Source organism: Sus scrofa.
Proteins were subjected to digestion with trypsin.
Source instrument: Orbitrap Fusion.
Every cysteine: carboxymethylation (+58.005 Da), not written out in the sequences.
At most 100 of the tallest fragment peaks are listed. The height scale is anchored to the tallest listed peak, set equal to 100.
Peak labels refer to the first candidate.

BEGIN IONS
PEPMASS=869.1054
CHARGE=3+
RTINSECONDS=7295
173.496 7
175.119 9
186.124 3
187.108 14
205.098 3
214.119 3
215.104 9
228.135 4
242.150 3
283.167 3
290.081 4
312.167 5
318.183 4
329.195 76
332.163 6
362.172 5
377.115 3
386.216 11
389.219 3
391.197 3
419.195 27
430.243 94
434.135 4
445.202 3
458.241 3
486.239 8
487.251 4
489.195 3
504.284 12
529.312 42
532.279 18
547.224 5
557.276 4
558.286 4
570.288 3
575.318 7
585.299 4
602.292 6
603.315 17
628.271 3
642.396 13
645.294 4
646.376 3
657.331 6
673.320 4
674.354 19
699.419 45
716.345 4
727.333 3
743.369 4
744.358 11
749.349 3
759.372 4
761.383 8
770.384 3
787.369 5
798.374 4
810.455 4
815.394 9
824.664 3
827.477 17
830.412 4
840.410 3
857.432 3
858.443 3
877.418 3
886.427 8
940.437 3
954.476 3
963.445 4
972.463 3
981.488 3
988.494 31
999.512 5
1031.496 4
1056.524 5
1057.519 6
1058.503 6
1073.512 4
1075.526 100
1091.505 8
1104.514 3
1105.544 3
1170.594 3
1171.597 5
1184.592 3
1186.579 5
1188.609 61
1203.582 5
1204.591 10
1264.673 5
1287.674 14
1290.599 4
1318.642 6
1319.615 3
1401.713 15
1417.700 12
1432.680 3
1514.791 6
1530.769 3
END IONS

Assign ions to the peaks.
y1+ (175.119), y3+ (329.195), y4+ (430.243), y5+ (529.312), y6+ (642.396), y7+ (699.419), y8+ (827.477), y9+ (988.494), y10+ (1075.526), y11+ (1188.609), y12+ (1287.674), y13+ (1401.713), b2+ (215.104), b3+ (362.172), b4+ (419.195), b5+ (532.279), b6+ (603.315), b7+ (674.354), b8+ (761.383), b10+ (963.445), b11+ (1091.505), b12+ (1204.591), b13+ (1318.642), b14+ (1417.700), y3-NH3+ (312.167), y8-NH3+ (810.455), y9-NH3++ (486.239), y10-H2O+ (1057.519), y10-NH3+ (1058.503), y11-H2O+ (1170.594), b8-H2O+ (743.369), b9-H2O+ (830.412), b12-H2O+ (1186.579), a2+ (187.108), a4+ (391.197), a5+ (504.284), a6+ (575.318), int(NV-CO) (186.124), int(FG) (205.098), int(NV) (214.119), int(LN) (228.135), int(QL) (242.150), int(CQ) (290.081), int(FGL) (318.183), int(SCQ) (377.115), int(FGLA) (389.219), int(SCQG) (434.135)

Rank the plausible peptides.
DVFGLAASSDQLNVISCQGLVTPGR (confident)

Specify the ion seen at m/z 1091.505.
m/z 1091.505 represents b11+, namely the first 11 residues (DVFGLAASSDQ), charge 1+.

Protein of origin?
Collagen alpha-1(VI) chain (A0A480QX91), residues 880 to 904 (shared; other genes: 6).

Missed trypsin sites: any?
The peptide contains none.